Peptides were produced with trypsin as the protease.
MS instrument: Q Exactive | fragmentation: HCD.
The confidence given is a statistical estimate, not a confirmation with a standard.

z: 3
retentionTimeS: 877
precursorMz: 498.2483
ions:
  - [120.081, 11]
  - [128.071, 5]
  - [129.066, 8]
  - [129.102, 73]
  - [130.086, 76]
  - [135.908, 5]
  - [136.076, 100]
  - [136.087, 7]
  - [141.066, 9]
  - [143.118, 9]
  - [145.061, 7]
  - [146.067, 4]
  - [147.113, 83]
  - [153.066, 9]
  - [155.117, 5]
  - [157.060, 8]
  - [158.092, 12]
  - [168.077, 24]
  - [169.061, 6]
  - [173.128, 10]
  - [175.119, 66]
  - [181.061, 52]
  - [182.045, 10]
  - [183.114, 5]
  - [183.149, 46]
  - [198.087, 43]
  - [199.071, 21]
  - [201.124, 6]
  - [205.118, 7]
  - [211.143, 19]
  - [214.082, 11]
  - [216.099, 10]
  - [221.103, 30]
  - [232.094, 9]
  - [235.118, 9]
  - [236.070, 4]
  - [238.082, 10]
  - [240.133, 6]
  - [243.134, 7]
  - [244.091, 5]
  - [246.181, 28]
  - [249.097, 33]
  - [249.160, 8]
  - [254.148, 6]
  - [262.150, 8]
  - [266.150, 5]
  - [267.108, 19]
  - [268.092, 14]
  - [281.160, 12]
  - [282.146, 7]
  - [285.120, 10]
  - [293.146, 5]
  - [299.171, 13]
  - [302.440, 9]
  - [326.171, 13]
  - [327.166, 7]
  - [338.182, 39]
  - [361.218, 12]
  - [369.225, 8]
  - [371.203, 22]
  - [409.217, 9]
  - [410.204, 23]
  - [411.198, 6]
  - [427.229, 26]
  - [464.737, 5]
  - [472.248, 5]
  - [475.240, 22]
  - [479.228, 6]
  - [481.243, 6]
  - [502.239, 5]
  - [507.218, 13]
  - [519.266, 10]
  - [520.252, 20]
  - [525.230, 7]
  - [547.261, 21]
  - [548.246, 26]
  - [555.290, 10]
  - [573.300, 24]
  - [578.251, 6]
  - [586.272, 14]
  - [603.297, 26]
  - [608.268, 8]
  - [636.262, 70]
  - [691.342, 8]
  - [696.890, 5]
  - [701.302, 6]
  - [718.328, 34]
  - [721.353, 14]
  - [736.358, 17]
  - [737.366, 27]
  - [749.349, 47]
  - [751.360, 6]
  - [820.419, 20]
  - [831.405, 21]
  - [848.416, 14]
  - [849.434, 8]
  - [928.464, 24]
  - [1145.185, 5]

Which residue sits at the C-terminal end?
R, arginine.

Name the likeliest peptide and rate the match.
QGLEHPLDQHYR
Est. probability: 99%

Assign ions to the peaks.
immonium Y (136.08); y1+ (175.12); y2+ (338.18); y5+ (718.33); b5-NH3+ (548.25); y4+ (603.30); y7+ (928.46); b2-H2O+ (168.08); b4-H2O+ (410.20); y3+ (475.24); y6+ (831.41); b5-H2O+ (547.26); y4-NH3+ (586.27); b3+ (299.17); internal-PLD (326.17); b3-H2O+ (281.16); a2+ (158.09); b3-NH3+ (282.15); y5-NH3+ (701.30); b2-NH3+ (169.06); y7++ (464.74)

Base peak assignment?
The peak at m/z 136.076 is assigned to immonium Y, which represents the immonium ion of tyrosine.